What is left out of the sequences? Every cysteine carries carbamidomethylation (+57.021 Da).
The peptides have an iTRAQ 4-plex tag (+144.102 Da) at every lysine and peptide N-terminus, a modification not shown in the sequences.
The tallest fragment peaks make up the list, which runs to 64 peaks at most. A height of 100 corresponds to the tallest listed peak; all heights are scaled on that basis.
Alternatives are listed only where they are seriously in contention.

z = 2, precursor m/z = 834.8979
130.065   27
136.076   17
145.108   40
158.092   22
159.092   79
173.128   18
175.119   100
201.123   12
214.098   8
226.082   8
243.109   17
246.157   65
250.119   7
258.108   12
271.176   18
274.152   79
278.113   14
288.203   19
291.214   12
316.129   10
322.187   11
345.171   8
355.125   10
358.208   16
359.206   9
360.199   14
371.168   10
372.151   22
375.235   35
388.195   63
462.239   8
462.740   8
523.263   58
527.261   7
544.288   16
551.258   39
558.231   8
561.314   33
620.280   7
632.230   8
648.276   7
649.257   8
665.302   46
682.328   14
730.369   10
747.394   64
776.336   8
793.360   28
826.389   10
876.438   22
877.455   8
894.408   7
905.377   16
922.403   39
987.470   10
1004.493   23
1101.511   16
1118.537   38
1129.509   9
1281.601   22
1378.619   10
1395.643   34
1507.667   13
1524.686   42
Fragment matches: 136.076 (immonium Y) | 145.108 (cleaved tag) | 158.092 (y1-17) | 159.092 (immonium W) | 173.128 (internal-SL-28) | 175.119 (y1) | 201.123 (internal-SL) | 243.109 (internal-NQ) | 246.157 (a1) | 250.119 (internal-NY-28) | 258.108 (internal-QE) | 271.176 (y2-17) | 274.152 (b1) | 278.113 (internal-NY) | 288.203 (y2) | 316.129 (internal-EW) | 358.208 (y3-17) | 360.199 (a2) | 371.168 (b2-17) | 372.151 (internal-NQE) | 375.235 (y3) | 388.195 (b2) | 523.263 (a3) | 544.288 (y4-17) | 551.258 (b3) | 558.231 (internal-NQEW) | 561.314 (y4) | 648.276 (b4-17) | 665.302 (b4) | 730.369 (y5-17) | 747.394 (y5) | 776.336 (b5-17) | 793.360 (b5) | 826.389 (precursor-17^2+) | 876.438 (y6) | 894.408 (a6) | 905.377 (b6-17) | 922.403 (b6) | 987.470 (y7-17) | 1004.493 (y7) | 1101.511 (y8-17) | 1118.537 (y8) | 1281.601 (y9) | 1378.619 (y10-17) | 1395.643 (y10)
Peptide call: ENYNQEWWSLR
Confidence: almost certain
Molecular formula: C73[13C]3H105N20[15N]O22 | Mass error: -0.1 ppm | Matched intensity: 85% | Cleavages seen: 10 of 10 | Protein: Angiotensin-converting enzyme (Ace, P09470) | Taxon: Mus musculus | Observed mass: 1667.781 Da

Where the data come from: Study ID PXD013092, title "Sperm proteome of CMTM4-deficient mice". In terms of species, the sample is from Mus musculus. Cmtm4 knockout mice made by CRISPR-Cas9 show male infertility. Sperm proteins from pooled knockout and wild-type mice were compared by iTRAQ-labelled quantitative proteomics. Sample conditions: material: sperm; itraq mix: Cmtm4 knockout and wild type. The digesting enzyme was trypsin. Mass spectrometer used: Q Exactive.